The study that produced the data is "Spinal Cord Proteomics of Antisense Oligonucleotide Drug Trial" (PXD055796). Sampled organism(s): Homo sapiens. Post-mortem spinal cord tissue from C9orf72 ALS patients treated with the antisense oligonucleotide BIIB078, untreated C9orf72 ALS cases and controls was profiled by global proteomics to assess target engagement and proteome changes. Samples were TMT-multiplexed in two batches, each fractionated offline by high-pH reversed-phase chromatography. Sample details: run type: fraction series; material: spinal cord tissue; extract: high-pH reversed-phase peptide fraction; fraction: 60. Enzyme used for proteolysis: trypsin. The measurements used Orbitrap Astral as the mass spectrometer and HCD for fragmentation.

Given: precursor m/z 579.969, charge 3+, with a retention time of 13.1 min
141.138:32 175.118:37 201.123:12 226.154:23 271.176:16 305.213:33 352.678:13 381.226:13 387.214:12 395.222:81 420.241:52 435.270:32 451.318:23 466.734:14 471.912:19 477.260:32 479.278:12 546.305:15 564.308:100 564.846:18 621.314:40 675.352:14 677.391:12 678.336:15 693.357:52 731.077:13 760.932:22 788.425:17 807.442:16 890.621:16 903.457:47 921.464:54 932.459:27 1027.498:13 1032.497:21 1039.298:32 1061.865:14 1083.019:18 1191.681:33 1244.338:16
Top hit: [+304.2071]-N[-17.0265]GSGTLDLEEFLR
Chance of being right: 0.70
Other contenders: none in contention
Measured neutral mass: 1736.885 Da
Matched peaks: 564.308 = y4; 921.464 = y7; 693.357 = y5; 903.457 = y7-H2O; 175.118 = y1; 305.213 = tag ion; 435.270 = y3; 932.459 = b7; 788.425 = y6-H2O; 271.176 = y2-NH3; 546.305 = y4-H2O; 675.352 = y5-H2O